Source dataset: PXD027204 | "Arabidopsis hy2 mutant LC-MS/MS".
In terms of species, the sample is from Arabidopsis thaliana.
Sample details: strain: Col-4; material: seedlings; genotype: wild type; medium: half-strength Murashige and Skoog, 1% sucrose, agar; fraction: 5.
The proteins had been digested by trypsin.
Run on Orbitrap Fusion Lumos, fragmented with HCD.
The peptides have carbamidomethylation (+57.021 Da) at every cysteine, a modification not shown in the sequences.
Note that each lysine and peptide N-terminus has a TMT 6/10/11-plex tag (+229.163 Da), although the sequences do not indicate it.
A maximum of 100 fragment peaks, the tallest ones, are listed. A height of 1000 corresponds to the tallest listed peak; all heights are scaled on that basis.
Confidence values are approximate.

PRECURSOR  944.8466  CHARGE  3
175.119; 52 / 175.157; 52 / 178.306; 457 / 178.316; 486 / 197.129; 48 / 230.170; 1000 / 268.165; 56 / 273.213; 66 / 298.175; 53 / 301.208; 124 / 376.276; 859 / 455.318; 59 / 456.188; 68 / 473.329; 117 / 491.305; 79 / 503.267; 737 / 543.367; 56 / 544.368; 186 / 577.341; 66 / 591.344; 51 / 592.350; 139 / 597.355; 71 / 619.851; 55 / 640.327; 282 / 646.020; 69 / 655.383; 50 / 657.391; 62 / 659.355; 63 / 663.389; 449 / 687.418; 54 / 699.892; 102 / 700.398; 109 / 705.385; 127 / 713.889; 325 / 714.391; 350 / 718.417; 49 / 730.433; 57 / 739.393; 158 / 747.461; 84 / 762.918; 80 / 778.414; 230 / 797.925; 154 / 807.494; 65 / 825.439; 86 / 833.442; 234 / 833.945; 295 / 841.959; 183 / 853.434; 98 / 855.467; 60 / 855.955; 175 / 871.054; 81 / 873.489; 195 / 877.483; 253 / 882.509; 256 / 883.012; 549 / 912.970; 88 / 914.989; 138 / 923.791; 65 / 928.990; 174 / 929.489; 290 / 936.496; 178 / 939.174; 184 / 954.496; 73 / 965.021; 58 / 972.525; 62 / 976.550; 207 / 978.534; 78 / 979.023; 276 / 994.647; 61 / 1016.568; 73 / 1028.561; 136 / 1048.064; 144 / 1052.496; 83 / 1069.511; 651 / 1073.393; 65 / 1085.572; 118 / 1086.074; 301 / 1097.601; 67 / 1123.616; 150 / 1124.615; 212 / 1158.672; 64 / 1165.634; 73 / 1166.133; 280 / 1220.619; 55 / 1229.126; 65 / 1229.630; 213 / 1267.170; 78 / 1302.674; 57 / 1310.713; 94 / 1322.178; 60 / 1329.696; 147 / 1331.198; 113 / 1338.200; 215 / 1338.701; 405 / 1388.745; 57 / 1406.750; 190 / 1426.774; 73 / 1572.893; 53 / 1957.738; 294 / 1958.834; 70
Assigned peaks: 230.170 (whole tag); 376.276 (y1); 503.267 (b3); 1069.511 (b8); 663.389 (y4); 714.391 (b9^2 iso1); 713.889 (b9^2); 1086.074 (b15^2 iso1); 929.489 (b12^2 iso1); 640.327 (b4); 882.509 (y11^2); 877.483 (y6); 778.414 (y5); 976.550 (y7); 1406.750 (y10); 939.174 (prec-NH3^3); 928.990 (b12^2); 739.393 (b5); 1123.616 (y8); 592.350 (y3); 301.208 (b1); 1085.572 (b15^2); 853.434 (b6); 825.439 (a6); 1052.496 (b8-NH3); 491.305 (y2); 1426.774 (b9); 1165.634 (y16^2); 273.213 (a1); 1229.126 (b18^2); 1388.745 (y10-H2O); 1220.619 (b18-NH3^2)
Best candidate: ASDHVNTDKPWFVVDATDK - 99%
Elemental formula: C119[13C]12H201N28[15N]3O38
Monoisotopic mass: 2831.5062 Da
Precursor error: +4.1 ppm
Cleavages seen: 15 of 18
From protein: Large ribosomal subunit protein uL13c (RPL13, Q9SYL9)
Protein positions: 95-113
Taxon: Arabidopsis thaliana
Measured neutral mass: 2831.518 Da